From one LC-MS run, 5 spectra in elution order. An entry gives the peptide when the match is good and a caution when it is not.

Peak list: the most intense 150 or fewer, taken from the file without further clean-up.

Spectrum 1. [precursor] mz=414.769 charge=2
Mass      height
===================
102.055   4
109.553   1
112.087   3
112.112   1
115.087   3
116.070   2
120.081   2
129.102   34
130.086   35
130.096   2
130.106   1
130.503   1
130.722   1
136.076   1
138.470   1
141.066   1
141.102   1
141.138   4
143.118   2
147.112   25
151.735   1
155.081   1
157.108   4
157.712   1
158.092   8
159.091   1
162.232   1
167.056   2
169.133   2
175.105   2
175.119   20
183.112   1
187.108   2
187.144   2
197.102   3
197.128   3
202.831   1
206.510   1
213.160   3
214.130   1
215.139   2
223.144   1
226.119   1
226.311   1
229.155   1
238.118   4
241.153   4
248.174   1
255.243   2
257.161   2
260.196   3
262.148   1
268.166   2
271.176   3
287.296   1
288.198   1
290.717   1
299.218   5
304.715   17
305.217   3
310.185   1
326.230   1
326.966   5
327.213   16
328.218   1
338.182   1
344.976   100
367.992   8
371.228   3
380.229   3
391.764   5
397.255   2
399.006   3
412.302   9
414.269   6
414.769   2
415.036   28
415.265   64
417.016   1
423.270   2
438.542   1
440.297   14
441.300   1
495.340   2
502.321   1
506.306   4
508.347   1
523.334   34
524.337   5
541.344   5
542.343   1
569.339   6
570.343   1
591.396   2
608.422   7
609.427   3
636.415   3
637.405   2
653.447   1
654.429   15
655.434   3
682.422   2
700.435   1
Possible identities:
1. RGILT[Formyl]LK (confidence 0.75)
Ions assigned: imm. R-NH3 112.087, y1-H2O 129.102, y1-NH3 130.086, y1-H2O M+1 130.106, y1 147.112, b2-NH3 197.102, b2 214.130, y2 260.196, a3 299.218, b3-NH3 310.185, b3 327.213, b3 M+1 328.218, y3-H2O 371.228, a4 412.302, precursor++ 414.769, b4-NH3 423.270, b4 440.297, b4 M+1 441.300, y4 502.321, a5 541.344, a5 M+1 542.343, b5 569.339, b5 M+1 570.343, a6 654.429, a6 M+1 655.434, b6 682.422

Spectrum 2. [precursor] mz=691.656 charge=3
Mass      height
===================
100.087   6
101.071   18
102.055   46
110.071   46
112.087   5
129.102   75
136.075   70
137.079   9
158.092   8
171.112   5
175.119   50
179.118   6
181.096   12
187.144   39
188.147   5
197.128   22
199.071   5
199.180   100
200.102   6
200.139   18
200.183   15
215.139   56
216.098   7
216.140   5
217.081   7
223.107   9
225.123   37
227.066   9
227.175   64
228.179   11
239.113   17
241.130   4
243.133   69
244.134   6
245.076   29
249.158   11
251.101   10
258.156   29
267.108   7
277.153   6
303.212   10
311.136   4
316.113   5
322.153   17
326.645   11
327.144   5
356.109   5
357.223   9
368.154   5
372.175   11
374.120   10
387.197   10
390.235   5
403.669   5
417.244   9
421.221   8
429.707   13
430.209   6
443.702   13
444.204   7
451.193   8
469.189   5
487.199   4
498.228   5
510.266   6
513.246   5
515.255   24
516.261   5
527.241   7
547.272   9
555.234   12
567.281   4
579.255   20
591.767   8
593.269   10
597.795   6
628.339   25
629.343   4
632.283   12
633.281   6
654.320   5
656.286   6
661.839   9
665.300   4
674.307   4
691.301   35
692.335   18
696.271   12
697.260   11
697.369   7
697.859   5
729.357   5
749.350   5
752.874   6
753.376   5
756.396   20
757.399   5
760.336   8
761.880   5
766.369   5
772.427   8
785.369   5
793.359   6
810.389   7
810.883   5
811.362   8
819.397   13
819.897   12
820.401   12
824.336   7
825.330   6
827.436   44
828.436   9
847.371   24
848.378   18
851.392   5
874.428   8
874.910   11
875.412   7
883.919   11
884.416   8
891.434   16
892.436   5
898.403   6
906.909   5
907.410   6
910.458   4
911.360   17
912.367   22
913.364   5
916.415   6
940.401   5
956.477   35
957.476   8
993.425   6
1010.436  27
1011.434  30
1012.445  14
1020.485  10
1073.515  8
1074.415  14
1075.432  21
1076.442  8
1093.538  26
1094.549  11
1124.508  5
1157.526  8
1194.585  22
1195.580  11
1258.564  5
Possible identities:
1. [Formyl]-TLEDEAKTHEAQIQEM[Oxidation]R (confidence 0.80)
Ions assigned: imm. Q 101.071, a1 102.055, imm. H 110.071, imm. R-NH3 112.087, y1-NH3 158.092, y1 175.119, a2 215.139, a2 M+1 216.140, b2-H2O 225.123, b2 243.133, b2 M+1 244.134, y2-CH4SO 258.156, internal DEA 316.113, y2 322.153, internal EDE-H2O 356.109, internal THE 368.154, b3 372.175, internal EDE 374.120, y3-CH4SO 387.197, internal DEAK 444.204, y3 451.193, b4-H2O 469.189, b4 487.199, y4-CH4SO 515.255, y4-CH4SO M+1 516.261, b9++ 527.241, y4 579.255, b10++ 591.767, y5-CH4SO 628.339, y5-CH4SO M+1 629.343, y12++ 729.357, y6-CH4SO 756.396, y6-CH4SO M+1 757.399, y13-NH3++ 785.369, y14-CH4SO++ 819.397, y14-CH4SO++ M+1 819.897, y14-CH4SO++ M+2 820.401, y7-CH4SO 827.436, y7-CH4SO M+1 828.436, y14++ 851.392, y7 891.434, y7 M+1 892.436, b8-H2O 898.403, y15-H2O++ 906.909, y15-NH3++ 907.410, b8 916.415, y8-CH4SO 956.477, y8-CH4SO M+1 957.476, y8 1020.485, y9-CH4SO 1093.538, y9-CH4SO M+1 1094.549, y9 1157.526, y10-CH4SO 1194.585, y10-CH4SO M+1 1195.580, y10 1258.564

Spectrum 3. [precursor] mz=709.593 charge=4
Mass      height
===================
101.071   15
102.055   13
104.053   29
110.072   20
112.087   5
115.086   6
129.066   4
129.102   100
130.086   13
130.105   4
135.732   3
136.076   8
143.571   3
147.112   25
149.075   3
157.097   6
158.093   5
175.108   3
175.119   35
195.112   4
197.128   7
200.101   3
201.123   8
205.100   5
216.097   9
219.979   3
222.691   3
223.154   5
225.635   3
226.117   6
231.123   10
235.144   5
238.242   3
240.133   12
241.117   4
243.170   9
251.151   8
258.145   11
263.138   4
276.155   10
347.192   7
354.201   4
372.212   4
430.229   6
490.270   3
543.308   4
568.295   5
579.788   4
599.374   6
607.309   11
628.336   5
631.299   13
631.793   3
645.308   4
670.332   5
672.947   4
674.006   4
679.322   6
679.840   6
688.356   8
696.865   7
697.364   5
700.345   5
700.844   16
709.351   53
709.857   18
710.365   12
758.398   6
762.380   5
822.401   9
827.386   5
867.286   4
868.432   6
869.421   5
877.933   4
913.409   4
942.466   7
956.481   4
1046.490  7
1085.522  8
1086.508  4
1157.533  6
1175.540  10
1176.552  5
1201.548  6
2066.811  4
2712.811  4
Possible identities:
1. EKHLAAENRLTEMETMQSQLM[Oxidation]AEK with an M+1 precursor (confidence 0.90)
Cleavages seen: 8 of 23; Species: Mus musculus
Ions assigned: imm. Q 101.071, a1 102.055, imm. M 104.053, imm. H 110.072, imm. R-NH3 112.087, y1-H2O 129.102, y1-NH3 130.086, y1-H2O M+1 130.105, y1 147.112, b2-H2O 240.133, b2-NH3 241.117, b2 258.145, y2 276.155, y3 347.192, y4-CH4SO 430.229, y5 607.309, b12-NH3++ 688.356, b12++ 696.865, b12++ M+1 697.364, y7-CH4SO 758.398, b13++ 762.380, y7 822.401, b15-H2O++ 868.432

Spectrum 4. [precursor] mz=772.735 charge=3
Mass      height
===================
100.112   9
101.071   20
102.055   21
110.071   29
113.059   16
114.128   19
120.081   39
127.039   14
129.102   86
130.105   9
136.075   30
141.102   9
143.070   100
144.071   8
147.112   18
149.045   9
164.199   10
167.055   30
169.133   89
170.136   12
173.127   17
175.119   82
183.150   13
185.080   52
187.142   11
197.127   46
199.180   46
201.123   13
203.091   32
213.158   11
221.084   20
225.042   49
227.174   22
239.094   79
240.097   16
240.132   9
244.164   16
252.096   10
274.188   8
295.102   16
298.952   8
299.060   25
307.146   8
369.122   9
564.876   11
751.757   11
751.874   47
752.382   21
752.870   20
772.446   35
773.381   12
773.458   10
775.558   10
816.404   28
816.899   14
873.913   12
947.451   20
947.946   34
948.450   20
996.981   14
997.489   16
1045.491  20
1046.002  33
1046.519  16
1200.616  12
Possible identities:
1. ILPVFDEPPNPTNVEESLKR with a sodium ion in place of a proton (+21.982 Da) (unlocalised) (confidence 0.40)
Ions assigned: imm. E 102.055, imm. F 120.081, y1 175.119, a2 199.180, b2 227.174, y13++ 751.874, y13++ M+1 752.382, y14++ 816.404, y14++ M+1 816.899, y15++ 873.913, y16++ 947.451, y16++ M+1 947.946, y16++ M+2 948.450, y17++ 996.981, y17++ M+1 997.489, y18++ 1045.491

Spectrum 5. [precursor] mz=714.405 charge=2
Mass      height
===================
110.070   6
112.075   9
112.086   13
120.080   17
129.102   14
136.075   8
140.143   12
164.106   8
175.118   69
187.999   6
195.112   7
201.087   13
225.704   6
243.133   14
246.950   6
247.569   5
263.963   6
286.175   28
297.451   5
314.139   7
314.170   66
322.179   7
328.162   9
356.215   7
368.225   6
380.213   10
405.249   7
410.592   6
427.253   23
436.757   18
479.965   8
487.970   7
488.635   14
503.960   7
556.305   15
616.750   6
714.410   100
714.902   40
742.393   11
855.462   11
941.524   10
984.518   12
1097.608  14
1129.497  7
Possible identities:
1. [Formyl]-TALLELWELRR (confidence 0.90)
Cleavages seen: 8 of 10; Species: Mus musculus
Ions assigned: imm. R-NH3 112.086, y1 175.118, b2 201.087, internal LE 243.133, a3 286.175, b3 314.170, internal LLE 356.215, y5++ 380.213, b4 427.253, y6++ 436.757, b5 556.305, y5-NH3 742.393, b7 855.462, b8 984.518, y8-NH3 1097.608

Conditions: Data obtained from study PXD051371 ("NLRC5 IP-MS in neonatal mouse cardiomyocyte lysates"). Organism(s): Mus musculus. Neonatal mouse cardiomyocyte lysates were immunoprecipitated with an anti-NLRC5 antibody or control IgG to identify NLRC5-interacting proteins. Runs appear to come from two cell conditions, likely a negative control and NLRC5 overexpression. For digestion, trypsin was used. The measurements used Q Exactive HF as the mass spectrometer and HCD for fragmentation.